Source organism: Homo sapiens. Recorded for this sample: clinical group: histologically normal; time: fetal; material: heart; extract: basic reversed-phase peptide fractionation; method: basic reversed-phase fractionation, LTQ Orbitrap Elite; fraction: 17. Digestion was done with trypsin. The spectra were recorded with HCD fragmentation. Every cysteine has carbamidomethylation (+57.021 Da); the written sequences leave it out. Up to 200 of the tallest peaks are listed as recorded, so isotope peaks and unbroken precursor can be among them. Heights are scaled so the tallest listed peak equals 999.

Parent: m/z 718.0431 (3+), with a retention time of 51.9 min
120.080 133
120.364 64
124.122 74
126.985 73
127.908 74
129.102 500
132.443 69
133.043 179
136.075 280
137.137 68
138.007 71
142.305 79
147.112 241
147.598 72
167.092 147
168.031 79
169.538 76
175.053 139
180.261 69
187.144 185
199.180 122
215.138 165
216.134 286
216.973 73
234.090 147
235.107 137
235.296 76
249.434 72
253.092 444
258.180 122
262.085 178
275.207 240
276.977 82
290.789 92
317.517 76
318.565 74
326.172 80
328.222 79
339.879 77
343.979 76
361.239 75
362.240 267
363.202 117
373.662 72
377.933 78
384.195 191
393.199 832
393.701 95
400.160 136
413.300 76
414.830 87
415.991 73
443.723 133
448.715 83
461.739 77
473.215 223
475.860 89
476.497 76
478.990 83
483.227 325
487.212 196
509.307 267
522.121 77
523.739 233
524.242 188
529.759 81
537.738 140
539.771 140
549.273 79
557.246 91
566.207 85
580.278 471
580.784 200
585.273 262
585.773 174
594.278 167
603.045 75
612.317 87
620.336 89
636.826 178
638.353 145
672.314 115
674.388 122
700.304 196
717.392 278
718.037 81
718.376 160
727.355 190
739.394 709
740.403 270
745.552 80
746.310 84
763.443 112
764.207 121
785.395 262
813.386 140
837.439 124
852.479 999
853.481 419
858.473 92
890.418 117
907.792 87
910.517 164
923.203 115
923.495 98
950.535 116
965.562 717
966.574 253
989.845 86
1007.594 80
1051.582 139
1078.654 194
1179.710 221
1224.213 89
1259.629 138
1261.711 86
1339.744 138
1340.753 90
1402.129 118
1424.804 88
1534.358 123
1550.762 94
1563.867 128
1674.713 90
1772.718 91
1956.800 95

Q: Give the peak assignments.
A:
147.11  y1 +K
275.21  y2 +K
362.24  y3 +S
509.31  y4 +F
638.35  y5 +E
739.39  y6 +T
852.48  y7 +I
965.56  y8 +L
1078.65  y9 +L
253.09  b2 +HD
400.16  b3 +F
700.30  b6 +KDG
813.39  b7 +I
487.21  b8 2+ +C
537.74  b9 2+ +T
594.28  b10 2+ +L
129.10  y1-H2O
258.18  y2-NH3
620.34  y5-H2O
585.27  b10-H2O 2+
785.40  a7
718.04  p 3+
328.22  internal TLL
363.20  internal FSK
120.08  Imm-F
133.04  Imm-C(cam)
585.77  b10-H2O 2+ isotope
718.38  p 3+ isotope
740.40  y6 isotope
853.48  y7 isotope

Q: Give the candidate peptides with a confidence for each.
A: HDFKDGICTLLITEFSKK (0.99)

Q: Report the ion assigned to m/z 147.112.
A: The signal at m/z 147.112 corresponds to y1, namely the last residue (K), charge 1+.